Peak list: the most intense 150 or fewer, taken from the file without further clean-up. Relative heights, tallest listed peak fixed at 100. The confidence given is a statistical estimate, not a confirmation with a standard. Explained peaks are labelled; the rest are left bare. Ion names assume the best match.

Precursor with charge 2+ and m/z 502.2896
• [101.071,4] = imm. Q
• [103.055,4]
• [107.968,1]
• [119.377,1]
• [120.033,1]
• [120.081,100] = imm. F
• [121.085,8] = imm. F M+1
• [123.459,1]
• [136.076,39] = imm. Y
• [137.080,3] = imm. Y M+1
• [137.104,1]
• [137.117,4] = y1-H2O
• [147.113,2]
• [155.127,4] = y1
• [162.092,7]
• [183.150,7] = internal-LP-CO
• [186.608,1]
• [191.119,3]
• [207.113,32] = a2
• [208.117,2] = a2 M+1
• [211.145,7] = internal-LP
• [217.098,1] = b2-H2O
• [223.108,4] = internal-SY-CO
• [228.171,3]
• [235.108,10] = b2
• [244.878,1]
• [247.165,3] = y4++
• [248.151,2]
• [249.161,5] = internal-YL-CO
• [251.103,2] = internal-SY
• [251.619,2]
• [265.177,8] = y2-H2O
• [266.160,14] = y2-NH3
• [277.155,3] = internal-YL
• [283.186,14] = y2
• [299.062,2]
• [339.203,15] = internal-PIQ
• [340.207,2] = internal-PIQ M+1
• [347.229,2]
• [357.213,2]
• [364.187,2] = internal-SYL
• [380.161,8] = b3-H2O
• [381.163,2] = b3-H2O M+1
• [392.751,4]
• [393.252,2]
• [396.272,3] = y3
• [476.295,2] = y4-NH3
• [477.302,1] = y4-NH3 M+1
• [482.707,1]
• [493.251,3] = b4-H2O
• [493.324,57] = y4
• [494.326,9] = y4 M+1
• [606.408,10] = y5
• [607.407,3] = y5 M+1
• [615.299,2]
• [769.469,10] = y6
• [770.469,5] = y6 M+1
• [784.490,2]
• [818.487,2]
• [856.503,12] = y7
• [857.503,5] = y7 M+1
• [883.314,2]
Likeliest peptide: FSYLPIQK[Label:13C(6)15N(2)] - 0.99
PTMs: a heavy SILAC label on K8; Monoisotopic mass: 1002.5630 Da; Error: +1.7 ppm; Bond coverage: 7 of 7; Source protein: Integrin alpha-6 (ITGA6, P23229); Organism: Homo sapiens; Residues whose order the peaks leave open: none

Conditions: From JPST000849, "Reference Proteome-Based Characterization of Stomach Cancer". The sample was taken from Homo sapiens. Sample details: strain: MKN-74; material: cells; health: stomach cancer; fraction: fraction 7. Digested with trypsin. Mass spectrometer: Q Exactive. Fragmentation method: HCD.